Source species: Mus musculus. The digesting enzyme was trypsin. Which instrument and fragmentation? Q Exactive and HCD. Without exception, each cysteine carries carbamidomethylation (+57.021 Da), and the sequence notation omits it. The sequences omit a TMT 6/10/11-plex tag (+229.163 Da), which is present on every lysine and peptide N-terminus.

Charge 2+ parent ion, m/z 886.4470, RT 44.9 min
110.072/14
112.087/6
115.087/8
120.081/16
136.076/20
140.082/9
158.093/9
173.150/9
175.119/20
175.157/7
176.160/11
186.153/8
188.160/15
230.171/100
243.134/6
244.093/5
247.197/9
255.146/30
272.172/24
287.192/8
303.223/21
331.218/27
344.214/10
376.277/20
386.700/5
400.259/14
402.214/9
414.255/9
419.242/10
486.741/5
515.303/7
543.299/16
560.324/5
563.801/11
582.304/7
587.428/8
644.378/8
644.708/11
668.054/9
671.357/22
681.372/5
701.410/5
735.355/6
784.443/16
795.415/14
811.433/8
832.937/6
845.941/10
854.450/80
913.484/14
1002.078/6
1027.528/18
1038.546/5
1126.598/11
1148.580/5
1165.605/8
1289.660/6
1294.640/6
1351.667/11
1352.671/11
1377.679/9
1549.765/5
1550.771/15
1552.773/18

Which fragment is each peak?
y1 175.12; y2 272.17; y3 419.24; y4 582.30; y5 681.37; y6 795.42; y9 1165.61; y10 1294.64; b1 331.22; b4 735.36; y1-NH3 158.09; y2-NH3 255.15; y3-NH3 402.21; y9-NH3 1148.58; y11-CH4SO 1377.68; b2-CH4SO 414.26; b3-CH4SO 543.30; b4-CH4SO 671.36; b5-CH4SO 784.44; b6-CH4SO 913.48; b7-CH4SO 1027.53; b8-CH4SO 1126.60; b9-CH4SO 1289.66; a1 303.22; precursor-CH4SO(2+) 854.45; immonium R-NH3 112.09; immonium F 120.08; immonium Y 136.08; intact tag 230.17

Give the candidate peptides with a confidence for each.
TM[Oxidation]EQLENVYFPR
Reliability: 0.99
Competing matches: nothing close

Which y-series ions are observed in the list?
y1, y2, y3, y4, y5, y6, y9 and y10.